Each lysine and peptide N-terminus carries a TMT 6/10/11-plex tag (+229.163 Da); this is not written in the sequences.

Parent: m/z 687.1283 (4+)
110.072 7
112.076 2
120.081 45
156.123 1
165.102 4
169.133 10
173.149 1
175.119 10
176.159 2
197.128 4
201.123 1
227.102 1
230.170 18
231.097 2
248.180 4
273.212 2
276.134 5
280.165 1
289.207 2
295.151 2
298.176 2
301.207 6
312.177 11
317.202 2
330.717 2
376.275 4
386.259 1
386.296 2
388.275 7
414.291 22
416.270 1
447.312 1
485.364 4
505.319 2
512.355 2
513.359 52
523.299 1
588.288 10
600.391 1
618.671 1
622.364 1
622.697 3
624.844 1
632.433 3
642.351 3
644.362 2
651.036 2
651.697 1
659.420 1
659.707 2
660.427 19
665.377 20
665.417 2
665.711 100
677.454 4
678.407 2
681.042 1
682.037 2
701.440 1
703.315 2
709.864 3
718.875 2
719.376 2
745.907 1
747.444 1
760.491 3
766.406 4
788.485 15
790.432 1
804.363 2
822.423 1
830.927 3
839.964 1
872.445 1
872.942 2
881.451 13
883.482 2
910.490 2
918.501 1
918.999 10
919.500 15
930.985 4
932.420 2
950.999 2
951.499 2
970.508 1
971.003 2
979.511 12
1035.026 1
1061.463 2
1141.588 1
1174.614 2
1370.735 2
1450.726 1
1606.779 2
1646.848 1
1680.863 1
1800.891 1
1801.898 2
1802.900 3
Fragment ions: 175.119 (y1 +R) | 312.177 (y2 +H) | 588.288 (y4 +FE) | 703.315 (y5 +D) | 804.363 (y6 +T) | 932.420 (y7 +Q) | 1061.463 (y8 +E) | 709.864 (y9 2+ +K) | 766.406 (y10 2+ +L) | 830.927 (y11 2+ +E) | 881.451 (y12 2+ +T) | 930.985 (y13 2+ +V) | 979.511 (y14 2+ +P) | 301.207 (b1 +A) | 414.291 (b2 +L) | 513.359 (b3 +V) | 660.427 (b4 +F) | 788.485 (b5 +Q) | 295.151 (y2-NH3) | 872.445 (y12-H2O 2+) | 872.942 (y12-NH3 2+) | 970.508 (y14-H2O 2+) | 971.003 (y14-NH3 2+) | 1035.026 (y15-NH3 2+) | 273.212 (a1) | 386.296 (a2) | 485.364 (a3) | 632.433 (a4) | 760.491 (a5) | 169.133 (int(PV-CO)) | 197.128 (int(PV)) | 201.123 (int(VT)) | 231.097 (int(TE)) | 276.134 (int(FQ)) | 280.165 (int(PVT-H2O)) | 298.176 (int(PVT)) | 600.391 (int(ELK)) | 701.440 (int(TELK)) | 110.072 (imm. H) | 120.081 (imm. F) | 230.170 (tag ion)
Proposed peptide: ALVFQPVTELKEQTDFEHR (almost certain)
Mods: only the fixed ones
Calculated mass: 2744.4903 Da
Precursor mass error: -2.3 ppm
From protein: ATP-dependent 6-phosphofructokinase, muscle type (PFKM, Q867C9)
Taxon: Equus caballus
Measured neutral mass: 2744.484 Da
Stretches of unproven order: F16-E17

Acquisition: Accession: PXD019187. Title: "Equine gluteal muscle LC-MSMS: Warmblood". The sample was prepared from Equus caballus. The sample: strain: Warmblood; material: gluteus medius muscle; mixed groups: myofibrillar myopathy and control horses in one TMT10 set; extract: RIPA buffer protein extract, tryptic peptides. Protein cleavage by trypsin. Spectra were acquired on Q Exactive HF.